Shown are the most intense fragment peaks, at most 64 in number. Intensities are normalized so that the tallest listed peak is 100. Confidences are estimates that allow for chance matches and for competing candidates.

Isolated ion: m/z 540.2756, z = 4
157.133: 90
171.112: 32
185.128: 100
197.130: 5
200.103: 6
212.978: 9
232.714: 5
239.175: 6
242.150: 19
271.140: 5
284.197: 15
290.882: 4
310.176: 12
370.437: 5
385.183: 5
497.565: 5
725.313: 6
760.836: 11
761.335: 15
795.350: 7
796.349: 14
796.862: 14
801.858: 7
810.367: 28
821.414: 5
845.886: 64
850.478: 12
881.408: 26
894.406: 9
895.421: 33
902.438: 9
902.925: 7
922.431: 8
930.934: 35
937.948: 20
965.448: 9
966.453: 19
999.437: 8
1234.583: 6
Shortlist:
- ILAAVASSISEYP[Oxidation]FDFQGAR [0.30]
Neutral mass: 2157.073 Da
Fragment annotation:
157.133: 90 none
171.112: 32 none
185.128: 100 none
197.130: 5 none
200.103: 6 none
212.978: 9 none
232.714: 5 none
239.175: 6 none
242.150: 19 internal-AAV
271.140: 5 none
284.197: 15 none
290.882: 4 none
310.176: 12 none
370.437: 5 none
385.183: 5 none
497.565: 5 none
725.313: 6 none
760.836: 11 none
761.335: 15 none
795.350: 7 none
796.349: 14 none
796.862: 14 none
801.858: 7 y14-NH3++
810.367: 28 y14++
821.414: 5 none
845.886: 64 y15++
850.478: 12 none
881.408: 26 none
894.406: 9 none
895.421: 33 y16++
902.438: 9 none
902.925: 7 none
922.431: 8 y17-NH3++
930.934: 35 y17++
937.948: 20 none
965.448: 9 none
966.453: 19 y18++
999.437: 8 none
1234.583: 6 none

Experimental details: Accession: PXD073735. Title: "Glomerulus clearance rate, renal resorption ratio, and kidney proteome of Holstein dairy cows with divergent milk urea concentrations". Source organism: Bos taurus. Recorded for this sample: strain: German Holstein; material: kidney cortex and medulla; medium: total mixed ration, 15% crude protein. Peptides were generated by digestion with trypsin. The instrument was Q Exactive HF.